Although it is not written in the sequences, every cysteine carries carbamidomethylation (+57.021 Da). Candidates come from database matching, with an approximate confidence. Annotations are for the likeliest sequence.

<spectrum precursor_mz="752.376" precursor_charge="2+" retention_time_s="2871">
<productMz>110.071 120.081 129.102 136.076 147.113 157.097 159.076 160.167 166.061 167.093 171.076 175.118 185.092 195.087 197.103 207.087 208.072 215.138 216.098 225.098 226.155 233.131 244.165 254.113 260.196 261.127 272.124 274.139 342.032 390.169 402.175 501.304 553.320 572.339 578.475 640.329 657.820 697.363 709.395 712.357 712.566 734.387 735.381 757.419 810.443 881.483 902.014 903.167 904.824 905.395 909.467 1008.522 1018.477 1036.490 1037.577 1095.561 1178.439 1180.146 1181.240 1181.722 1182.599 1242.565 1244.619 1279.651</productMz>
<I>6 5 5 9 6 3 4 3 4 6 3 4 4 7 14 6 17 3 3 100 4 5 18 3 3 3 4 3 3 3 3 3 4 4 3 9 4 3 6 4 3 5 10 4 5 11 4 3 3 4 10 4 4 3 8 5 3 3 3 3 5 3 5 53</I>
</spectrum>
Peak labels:
mz,ion
147.113,y1 +K
244.165,y2 +P
501.304,y5 +GSL
909.467,y9
1095.561,y11 +SV
1182.599,y12 +S
1279.651,y13 +P
640.329,y13^2
225.098,b2 +SH
129.102,y1-18
226.155,y2-18
207.087,b2-18
1242.565,b13-18
197.103,a2
157.097,int PS-28
185.092,int PS
254.113,int PSS-18
272.124,int PSS
274.139,int SSV
110.071,H immonium
120.081,F immonium
Likeliest peptide: SHPSSVSSSFGSLPK (prob. 99%)
Modified residues: none; Molecular formula: C65H102N18O23; Theoretical neutral mass: 1502.7365 Da; Share of listed intensity explained: 58%; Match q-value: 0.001; Neutral mass: 1502.737 Da; Order not fixed by the main ion series: S1-H2, S5-V6, S7-F10, G11-L13

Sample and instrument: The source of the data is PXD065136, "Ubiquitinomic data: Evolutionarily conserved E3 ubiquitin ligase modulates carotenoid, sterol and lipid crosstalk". The sample material stems from Phaffia rhodozyma. Sample details: strain: CBS 6938; material: cells; time: 12 h culture; extract: K-ε-GG ubiquitin remnant peptide enrichment. Proteolysis: trypsin. Acquisition: HCD on Q Exactive HF-X.